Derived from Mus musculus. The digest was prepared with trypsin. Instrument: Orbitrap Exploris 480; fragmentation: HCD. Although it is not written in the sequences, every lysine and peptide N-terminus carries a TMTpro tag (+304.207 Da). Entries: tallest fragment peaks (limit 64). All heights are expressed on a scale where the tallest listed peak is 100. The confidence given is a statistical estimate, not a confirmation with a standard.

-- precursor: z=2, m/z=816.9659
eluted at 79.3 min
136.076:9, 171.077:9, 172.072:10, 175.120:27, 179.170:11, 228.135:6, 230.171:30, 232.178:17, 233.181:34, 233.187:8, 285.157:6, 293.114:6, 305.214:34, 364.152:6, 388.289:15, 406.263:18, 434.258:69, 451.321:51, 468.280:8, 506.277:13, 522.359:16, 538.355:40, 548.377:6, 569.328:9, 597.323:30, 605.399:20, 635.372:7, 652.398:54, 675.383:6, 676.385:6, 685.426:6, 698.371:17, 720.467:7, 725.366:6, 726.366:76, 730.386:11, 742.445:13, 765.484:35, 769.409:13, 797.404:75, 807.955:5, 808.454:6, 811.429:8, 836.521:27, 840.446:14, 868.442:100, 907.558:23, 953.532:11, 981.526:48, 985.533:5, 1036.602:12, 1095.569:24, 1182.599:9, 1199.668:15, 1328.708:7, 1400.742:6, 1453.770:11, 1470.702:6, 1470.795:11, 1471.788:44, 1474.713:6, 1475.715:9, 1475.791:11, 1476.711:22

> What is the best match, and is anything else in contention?
EYEAALNSK, confident

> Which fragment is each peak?
imm(Y) 136.08, int(LN) 228.14, int(YE) 293.11, tag ion 305.21, int(YEA) 364.15, a1 406.26, b1 434.26, y1 451.32, y2 538.36, a2 569.33, b2 597.32, y3-NH3 635.37, y3 652.40, a3 698.37, b3 726.37, y4 765.48, a4 769.41, b4 797.40, precursor-H2O^2 807.96, precursor-NH3^2 808.45, y5 836.52, a5 840.45, b5 868.44, y6 907.56, a6 953.53, b6 981.53, y7 1036.60, b7 1095.57, b8 1182.60, y8 1199.67

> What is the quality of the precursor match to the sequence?
Error +9.6 ppm vs. calculated m/z 816.9581.

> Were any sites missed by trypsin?
None present.

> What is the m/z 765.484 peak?
m/z 765.484: y4, the last 4 residues (LNSK), charge 1+.

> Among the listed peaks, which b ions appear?
b1, b2, b3, b4, b5, b6, b7 and b8.